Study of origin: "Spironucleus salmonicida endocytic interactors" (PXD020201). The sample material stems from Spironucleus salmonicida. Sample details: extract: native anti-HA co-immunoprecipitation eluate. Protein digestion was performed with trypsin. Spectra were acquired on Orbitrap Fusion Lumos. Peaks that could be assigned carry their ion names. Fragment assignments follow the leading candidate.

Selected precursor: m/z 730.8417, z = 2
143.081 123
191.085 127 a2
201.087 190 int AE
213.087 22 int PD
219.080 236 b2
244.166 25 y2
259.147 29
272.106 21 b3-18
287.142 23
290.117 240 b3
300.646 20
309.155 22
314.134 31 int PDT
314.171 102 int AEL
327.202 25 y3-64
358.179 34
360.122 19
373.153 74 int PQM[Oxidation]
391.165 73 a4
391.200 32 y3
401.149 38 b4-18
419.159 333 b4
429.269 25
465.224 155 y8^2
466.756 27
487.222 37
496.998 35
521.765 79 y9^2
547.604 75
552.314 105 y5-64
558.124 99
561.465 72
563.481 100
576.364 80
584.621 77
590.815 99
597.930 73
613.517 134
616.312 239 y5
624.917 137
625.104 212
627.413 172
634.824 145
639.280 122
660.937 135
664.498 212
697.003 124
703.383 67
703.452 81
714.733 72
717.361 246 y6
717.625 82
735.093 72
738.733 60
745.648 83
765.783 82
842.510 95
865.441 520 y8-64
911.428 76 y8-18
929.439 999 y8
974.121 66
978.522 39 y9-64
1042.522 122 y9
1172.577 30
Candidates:
1. SMAELPDTPQM[Oxidation]PK: near certain, 99%
Precursor error: +0.1 ppm
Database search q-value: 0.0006
Protein match: Dynein heavy chain (SS50377_11139, V6M597)
Residues: 158-170
Organism: Spironucleus salmonicida